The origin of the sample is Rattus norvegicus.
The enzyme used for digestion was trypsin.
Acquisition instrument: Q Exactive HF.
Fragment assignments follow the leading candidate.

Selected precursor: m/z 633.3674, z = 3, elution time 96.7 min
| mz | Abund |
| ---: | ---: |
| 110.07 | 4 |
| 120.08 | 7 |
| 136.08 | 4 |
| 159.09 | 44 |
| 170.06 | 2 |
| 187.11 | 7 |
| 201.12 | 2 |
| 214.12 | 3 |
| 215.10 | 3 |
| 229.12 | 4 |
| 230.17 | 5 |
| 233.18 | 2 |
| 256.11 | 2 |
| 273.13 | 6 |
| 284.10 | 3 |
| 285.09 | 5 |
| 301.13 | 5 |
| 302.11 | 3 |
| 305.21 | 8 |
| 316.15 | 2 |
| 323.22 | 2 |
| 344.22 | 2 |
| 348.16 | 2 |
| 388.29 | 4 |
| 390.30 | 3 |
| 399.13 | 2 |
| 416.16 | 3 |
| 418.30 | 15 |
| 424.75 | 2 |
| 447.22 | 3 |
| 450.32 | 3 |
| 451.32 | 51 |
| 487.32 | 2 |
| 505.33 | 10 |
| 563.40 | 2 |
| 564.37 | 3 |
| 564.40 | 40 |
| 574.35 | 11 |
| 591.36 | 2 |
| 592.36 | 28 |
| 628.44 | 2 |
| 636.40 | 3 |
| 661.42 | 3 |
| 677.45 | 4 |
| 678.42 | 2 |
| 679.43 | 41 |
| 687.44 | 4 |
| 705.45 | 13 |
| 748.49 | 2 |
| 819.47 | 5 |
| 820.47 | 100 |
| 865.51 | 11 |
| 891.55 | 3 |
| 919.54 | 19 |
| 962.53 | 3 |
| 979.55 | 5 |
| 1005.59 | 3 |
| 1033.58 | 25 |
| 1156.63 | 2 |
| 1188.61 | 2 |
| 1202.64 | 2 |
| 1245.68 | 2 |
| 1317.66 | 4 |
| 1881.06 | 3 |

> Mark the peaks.
b5 = 820.47, y1 = 451.32, immonium W = 159.09, y3 = 679.43, y2 = 564.40, b3 = 592.36, b7 = 1033.58, b6 = 919.54, b1 = 418.30, b4 = 705.45, y4 = 865.51, b3-H2O = 574.35, b2 = 505.33, tag ion = 305.21, int(DV-CO) = 187.11, int(NW-CO) = 273.13, y5 = 979.55, int(NW) = 301.13, b9-NH3 = 1317.66, b4-H2O = 687.44, int(ID) = 229.12, a4 = 677.45, int(WD) = 302.11, a1 = 390.30, y3-H2O = 661.42, a7 = 1005.59, int(NWD) = 416.16, a3 = 564.37, int(DV) = 215.10, int(VN) = 214.12, a6 = 891.55, y5-NH3 = 962.53, int(SID) = 316.15, int(SI) = 201.12, y4-NH3++ = 424.75, b2-H2O = 487.32, b8-NH3 = 1202.64

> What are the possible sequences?
(+304.21)-LSSIDVNWDLK(+304.21) (confidence 99%)

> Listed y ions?
y1, y2, y3, y4 and y5.